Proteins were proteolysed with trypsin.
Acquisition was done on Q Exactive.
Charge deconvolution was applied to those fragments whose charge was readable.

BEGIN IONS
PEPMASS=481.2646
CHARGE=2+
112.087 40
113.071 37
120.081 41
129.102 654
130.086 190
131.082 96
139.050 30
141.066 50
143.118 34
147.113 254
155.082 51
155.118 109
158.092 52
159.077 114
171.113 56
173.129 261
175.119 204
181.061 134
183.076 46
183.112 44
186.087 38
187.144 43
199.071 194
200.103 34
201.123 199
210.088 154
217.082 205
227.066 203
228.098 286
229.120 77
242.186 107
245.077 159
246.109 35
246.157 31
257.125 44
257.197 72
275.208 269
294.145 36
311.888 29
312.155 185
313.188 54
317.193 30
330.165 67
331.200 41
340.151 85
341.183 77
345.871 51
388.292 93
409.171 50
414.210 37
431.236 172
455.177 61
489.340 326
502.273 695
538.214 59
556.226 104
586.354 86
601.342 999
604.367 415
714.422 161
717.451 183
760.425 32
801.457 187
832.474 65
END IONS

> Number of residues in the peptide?
Peptide length = 8 residues.

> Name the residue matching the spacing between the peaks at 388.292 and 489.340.
The step is 101.048; threonine (T) has residue mass 101.048 and matches it.

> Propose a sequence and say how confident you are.
EDLDTLKK (0.99)

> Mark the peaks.
129.10,y1-H2O
130.09,y1-NH3
147.11,y1
217.08,a2
227.07,b2-H2O
245.08,b2
257.20,y2-H2O
275.21,y2
330.17,a3
340.15,b3-H2O
388.29,y3
455.18,b4-H2O
489.34,y4
556.23,b5-H2O
586.35,y5-H2O
604.37,y5
717.45,y6
832.47,y7

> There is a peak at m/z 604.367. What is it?
m/z 604.367, ion y5, the last 5 residues (DTLKK), charge 1+.

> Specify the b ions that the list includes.
b2.

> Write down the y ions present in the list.
y1, y2, y3, y4, y5, y6 and y7.

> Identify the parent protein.
Probable porin major outer membrane protein (Synpcc7942_1635, Q31MQ4), residues 116 to 123 (other genes whose proteins hold it: 3).